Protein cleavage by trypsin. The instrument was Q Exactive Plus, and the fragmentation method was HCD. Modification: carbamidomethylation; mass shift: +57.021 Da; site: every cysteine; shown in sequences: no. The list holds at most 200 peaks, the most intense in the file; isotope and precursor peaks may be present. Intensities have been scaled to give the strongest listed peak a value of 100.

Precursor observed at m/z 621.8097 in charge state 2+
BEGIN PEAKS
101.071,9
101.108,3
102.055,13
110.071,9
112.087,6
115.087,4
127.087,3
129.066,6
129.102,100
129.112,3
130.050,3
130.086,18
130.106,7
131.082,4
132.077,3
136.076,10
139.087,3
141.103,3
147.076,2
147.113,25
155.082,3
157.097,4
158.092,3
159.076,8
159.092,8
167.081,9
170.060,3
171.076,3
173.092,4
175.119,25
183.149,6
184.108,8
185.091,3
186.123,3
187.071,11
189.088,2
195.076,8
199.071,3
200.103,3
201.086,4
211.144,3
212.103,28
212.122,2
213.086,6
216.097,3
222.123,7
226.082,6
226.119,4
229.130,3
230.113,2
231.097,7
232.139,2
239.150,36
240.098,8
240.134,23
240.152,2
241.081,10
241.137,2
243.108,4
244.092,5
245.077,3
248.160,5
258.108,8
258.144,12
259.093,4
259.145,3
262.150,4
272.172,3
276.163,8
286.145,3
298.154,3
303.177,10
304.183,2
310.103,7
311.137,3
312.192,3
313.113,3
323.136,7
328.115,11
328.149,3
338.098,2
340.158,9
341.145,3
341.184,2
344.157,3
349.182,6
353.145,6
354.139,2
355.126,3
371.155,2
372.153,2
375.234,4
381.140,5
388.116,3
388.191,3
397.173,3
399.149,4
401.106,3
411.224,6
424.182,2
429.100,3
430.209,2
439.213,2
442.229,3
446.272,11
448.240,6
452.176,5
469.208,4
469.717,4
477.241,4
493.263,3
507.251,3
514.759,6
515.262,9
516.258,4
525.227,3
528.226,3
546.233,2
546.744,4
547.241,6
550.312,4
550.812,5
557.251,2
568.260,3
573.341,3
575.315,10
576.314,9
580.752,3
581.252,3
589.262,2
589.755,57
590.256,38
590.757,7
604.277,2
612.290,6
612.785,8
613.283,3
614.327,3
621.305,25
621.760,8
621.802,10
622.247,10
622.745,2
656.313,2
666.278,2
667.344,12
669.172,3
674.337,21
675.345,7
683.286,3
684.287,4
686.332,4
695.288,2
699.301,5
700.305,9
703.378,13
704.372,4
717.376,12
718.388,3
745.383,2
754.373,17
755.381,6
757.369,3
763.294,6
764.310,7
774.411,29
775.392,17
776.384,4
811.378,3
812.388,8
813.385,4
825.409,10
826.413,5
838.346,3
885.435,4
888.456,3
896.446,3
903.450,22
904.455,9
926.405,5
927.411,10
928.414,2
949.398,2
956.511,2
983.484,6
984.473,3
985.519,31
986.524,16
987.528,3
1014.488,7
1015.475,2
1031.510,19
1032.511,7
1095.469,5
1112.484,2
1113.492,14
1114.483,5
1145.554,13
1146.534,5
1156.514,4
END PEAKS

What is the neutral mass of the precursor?
1241.605 Da = 2 × (m/z − 1.00728).

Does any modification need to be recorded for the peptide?
No, there is none to report.

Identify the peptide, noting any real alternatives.
PNQEAQEAVTR
Match probability: 99%
Competing matches: none

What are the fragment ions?
175.119 [y(1)], 276.163 [y(2)], 375.234 [y(3)], 446.272 [y(4)], 575.315 [y(5)], 703.378 [y(6)], 774.411 [y(7)], 903.450 [y(8)], 1031.510 [y(9)], 516.258 [y(9) 2+], 1145.554 [y(10)], 212.103 [b(2)], 340.158 [b(3)], 469.208 [b(4)], 158.092 [y(1)-NH3], 885.435 [y(8)-H2O], 1014.488 [y(9)-NH3], 507.251 [y(9)-H2O 2+], 195.076 [b(2)-NH3], 323.136 [b(3)-NH3], 452.176 [b(4)-NH3], 184.108 [a(2)], 621.802 [prec 2+], 354.139 [int NQE-H2O], 372.153 [int NQE], 101.071 [imm(Q)], 102.055 [imm(E)], 112.087 [imm(R-NH3)], 129.112 [imm(R)], 904.455 [y(8) iso1], 1032.511 [y(9) iso1]

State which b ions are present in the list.
b2, b3 and b4.

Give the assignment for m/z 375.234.
The peak at m/z 375.234 is y(3): the last 3 residues (VTR), charge 1+.

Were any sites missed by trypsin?
Zero.